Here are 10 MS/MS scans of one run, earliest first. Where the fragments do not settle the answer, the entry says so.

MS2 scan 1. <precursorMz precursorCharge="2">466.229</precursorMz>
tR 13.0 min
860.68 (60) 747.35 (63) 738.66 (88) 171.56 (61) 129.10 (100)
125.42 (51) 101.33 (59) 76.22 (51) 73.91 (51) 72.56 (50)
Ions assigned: nothing assigned
Match: unidentified

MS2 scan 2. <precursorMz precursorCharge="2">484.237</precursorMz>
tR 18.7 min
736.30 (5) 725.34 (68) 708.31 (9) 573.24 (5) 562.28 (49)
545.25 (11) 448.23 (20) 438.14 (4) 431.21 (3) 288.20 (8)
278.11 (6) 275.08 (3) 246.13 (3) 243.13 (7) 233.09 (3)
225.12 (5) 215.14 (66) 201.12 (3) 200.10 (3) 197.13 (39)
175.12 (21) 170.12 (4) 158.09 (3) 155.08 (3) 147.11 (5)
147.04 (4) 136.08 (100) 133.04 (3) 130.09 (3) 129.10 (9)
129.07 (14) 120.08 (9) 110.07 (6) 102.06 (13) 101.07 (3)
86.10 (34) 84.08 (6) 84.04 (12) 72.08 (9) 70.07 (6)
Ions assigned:
175.12: y(1)
288.20: y(2)
448.23: y(3)
562.28: y(4)
725.34: y(5)
243.13: b(2)
158.09: y(1)-NH3
431.21: y(3)-NH3
545.25: y(4)-NH3
708.31: y(5)-NH3
225.12: b(2)-H2O
102.06: a(1)
215.14: a(2)
275.08: internal NC(cam)
278.11: internal YN
438.14: internal YNC(cam)
84.04: imm(E-H2O)
86.10: imm(L/I)
133.04: imm(C(cam))
136.08: imm(Y)
Match: EIYNC(cam)IR
Conf.: fairly high, 95%
Bonds covered: 5 of 6
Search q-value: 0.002

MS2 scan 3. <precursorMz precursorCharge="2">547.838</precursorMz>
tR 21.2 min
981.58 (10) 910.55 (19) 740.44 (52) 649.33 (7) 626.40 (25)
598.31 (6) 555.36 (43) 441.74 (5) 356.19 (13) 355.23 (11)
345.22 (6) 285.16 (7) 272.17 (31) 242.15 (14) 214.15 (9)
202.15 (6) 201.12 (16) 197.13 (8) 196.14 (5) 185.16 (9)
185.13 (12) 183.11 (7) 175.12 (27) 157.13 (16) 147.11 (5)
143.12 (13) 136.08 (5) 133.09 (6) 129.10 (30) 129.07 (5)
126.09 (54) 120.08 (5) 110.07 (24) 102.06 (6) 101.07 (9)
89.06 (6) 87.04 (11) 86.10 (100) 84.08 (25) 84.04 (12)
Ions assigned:
175.12: y(1)
345.22: y(3)
555.36: y(5)
626.40: y(6)
740.44: y(7)
910.55: y(8)
981.58: y(9)
185.13: b(2)
355.23: b(3)
157.13: a(2)
214.15: internal AK(ac)-CO
242.15: internal AK(ac)
285.16: internal K(ac)N
356.19: internal AK(ac)N
86.10: imm(L/I)
126.09: imm(K(ac)-NH3)
143.12: imm(K(ac))
Match: IAK(ac)NAPIAVR
Conf.: high, 99%
Bonds covered: 7 of 9
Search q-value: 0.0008

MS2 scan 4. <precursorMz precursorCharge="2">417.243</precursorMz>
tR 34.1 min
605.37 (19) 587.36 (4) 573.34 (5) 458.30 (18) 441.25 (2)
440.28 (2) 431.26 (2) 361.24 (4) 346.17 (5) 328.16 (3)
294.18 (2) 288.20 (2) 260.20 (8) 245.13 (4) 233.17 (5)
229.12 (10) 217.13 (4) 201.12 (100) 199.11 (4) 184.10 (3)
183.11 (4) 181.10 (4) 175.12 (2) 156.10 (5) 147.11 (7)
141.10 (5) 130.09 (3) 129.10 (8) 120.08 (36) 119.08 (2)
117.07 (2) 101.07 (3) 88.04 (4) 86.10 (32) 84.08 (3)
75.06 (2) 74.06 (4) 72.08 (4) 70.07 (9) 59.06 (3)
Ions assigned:
147.11: y(1)
260.20: y(2)
361.24: y(3)
458.30: y(4)
605.37: y(5)
229.12: b(2)
129.10: y(1)-H2O
130.09: y(1)-NH3
440.28: y(4)-H2O
587.36: y(5)-H2O
294.18: y(5)-H2O^2
88.04: a(1)
201.12: a(2)
181.10: internal PT-H2O
199.11: internal PT
217.13: internal FP-CO
245.13: internal FP
328.16: internal FPT-H2O
346.17: internal FPT
70.07: imm(P)
74.06: imm(T)
84.08: imm(K-NH3)
86.10: imm(L/I)
120.08: imm(F)
Match: DIFPTIK
Conf.: fairly high, 85%
Close rivals: none of these [very low, 15%]
Bonds covered: 5 of 6
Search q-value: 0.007

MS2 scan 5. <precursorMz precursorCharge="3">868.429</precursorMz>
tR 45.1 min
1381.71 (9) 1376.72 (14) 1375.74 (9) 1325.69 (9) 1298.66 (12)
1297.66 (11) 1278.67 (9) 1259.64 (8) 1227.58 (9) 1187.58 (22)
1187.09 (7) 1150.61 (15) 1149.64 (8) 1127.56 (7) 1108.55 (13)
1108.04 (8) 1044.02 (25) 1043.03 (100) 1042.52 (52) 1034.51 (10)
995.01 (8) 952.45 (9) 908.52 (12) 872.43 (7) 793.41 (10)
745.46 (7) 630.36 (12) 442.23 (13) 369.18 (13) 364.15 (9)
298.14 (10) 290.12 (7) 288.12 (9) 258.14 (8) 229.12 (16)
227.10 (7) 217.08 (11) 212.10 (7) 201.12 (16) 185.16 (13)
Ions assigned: nothing assigned
Match: no reliable match

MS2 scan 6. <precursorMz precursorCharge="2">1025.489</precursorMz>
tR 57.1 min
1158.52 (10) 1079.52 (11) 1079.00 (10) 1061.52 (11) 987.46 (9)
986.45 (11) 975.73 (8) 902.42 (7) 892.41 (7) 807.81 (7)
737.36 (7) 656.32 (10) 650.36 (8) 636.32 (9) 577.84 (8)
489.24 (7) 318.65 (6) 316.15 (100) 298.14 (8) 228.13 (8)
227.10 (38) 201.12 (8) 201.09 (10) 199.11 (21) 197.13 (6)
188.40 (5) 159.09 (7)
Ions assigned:
316.15: y(3)
228.13: b(2)
489.24: b(4)
636.32: b(5)
1079.52: b(10)
201.09: y(2)-H2O
298.14: y(3)-H2O
1061.52: b(10)-H2O
199.11: internal PT
201.12: internal LS
227.10: internal PE
656.32: internal PTETNI
Match: NLNFFLSGDAPTETNIPEA
Conf.: fairly high, 90%
Bonds covered: 5 of 18
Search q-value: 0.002

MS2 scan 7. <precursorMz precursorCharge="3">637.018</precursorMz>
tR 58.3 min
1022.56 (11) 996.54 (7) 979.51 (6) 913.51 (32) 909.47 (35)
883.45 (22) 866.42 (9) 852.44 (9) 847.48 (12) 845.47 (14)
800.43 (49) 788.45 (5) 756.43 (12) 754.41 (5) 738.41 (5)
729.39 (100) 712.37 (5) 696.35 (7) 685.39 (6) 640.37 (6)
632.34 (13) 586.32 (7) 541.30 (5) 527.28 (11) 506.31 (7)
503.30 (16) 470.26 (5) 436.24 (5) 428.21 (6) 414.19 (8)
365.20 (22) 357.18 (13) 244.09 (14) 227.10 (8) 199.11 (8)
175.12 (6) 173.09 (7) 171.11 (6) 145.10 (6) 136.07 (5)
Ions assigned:
175.12: y(1)
913.51: y(8)
357.18: b(3)
470.26: b(4)
883.45: b(7)
996.54: b(8)
866.42: b(7)-NH3
979.51: b(8)-NH3
Match: VQELQDK(ac)LSPLAQELR
Conf.: medium, 65%
Close rivals: none of these [very low, 35%]

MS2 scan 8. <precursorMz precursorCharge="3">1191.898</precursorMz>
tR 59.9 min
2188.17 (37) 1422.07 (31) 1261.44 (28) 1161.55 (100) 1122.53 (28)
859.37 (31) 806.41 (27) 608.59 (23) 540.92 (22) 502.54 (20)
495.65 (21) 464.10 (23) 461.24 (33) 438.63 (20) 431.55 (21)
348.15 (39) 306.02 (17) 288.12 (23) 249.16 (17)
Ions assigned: nothing assigned
Match: no peptide assigned

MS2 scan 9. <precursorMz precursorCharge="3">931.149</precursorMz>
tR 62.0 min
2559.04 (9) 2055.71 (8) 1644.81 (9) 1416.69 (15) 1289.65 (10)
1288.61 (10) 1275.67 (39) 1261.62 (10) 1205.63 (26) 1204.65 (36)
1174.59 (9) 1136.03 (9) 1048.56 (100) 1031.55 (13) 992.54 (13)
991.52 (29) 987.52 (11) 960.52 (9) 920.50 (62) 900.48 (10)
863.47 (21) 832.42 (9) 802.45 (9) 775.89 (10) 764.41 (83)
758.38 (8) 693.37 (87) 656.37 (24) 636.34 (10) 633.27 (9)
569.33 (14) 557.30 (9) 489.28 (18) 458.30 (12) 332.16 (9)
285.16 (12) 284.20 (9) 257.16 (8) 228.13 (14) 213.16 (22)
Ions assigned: nothing assigned
Match: not identified

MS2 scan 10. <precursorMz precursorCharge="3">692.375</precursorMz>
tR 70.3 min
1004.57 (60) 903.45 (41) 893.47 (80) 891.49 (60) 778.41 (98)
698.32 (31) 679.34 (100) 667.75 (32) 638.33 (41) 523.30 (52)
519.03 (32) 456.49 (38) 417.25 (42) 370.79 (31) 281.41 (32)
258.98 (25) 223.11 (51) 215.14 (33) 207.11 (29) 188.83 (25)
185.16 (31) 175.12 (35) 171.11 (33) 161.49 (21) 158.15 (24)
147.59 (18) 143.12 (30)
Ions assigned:
175.12: y(1)
417.25: y(3)
679.34: y(5)
778.41: y(6)
891.49: y(7)
1004.57: y(8)
171.11: b(2)
903.45: b(9)
143.12: a(2)
215.14: internal TI
Match: AVFGETIANPALIVFDIER
Conf.: fairly high, 90%
Bonds covered: 8 of 18
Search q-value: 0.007

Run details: Species in the dataset: Anaerostipes caccae and Pseudoramibacter alactolyticus. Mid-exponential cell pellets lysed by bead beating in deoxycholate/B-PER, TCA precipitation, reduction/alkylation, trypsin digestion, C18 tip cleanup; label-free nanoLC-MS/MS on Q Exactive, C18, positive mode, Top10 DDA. Sample conditions: material: cells; time: mid-exponential phase. Cleaved with trypsin. Precursors were fragmented using HCD; instrument: Q Exactive.